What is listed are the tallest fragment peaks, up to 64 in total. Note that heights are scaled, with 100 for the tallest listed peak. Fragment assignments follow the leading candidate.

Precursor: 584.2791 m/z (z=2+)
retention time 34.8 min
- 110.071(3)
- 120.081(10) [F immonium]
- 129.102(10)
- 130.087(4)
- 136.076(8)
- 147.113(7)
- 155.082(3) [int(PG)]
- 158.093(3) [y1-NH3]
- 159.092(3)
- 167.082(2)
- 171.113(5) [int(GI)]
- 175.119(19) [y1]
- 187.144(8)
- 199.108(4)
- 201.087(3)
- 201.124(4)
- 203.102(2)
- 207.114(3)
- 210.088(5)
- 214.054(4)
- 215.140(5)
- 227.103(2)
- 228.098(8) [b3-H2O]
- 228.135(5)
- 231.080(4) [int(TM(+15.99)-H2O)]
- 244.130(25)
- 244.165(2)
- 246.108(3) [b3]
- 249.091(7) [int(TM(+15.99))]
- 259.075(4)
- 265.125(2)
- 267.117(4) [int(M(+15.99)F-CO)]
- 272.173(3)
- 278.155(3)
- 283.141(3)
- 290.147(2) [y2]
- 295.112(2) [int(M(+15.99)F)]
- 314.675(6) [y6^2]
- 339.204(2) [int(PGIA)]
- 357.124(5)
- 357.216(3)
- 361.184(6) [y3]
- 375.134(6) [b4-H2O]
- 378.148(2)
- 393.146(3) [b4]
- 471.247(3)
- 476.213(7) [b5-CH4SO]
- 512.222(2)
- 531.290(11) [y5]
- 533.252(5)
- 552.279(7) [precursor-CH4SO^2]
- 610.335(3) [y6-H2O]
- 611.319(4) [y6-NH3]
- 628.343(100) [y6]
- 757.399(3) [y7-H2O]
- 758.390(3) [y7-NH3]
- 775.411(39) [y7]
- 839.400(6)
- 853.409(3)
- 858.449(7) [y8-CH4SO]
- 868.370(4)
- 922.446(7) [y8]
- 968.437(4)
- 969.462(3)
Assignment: GSTM(+15.99)FPGIADR
Certainty: confident, 99%
Modified residues: oxidation on M4; Elemental formula: C49H78N14O17S; Share of listed intensity explained: 63%; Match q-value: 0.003; Measured neutral mass: 1166.544 Da

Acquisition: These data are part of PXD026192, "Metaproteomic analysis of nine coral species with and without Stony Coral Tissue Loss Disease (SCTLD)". The sample: organism: Pseudodiploria strigosa; material: coral nubbin (tissue with skeleton). Digestion protease: trypsin. The mass spectrometer was Orbitrap Fusion Lumos.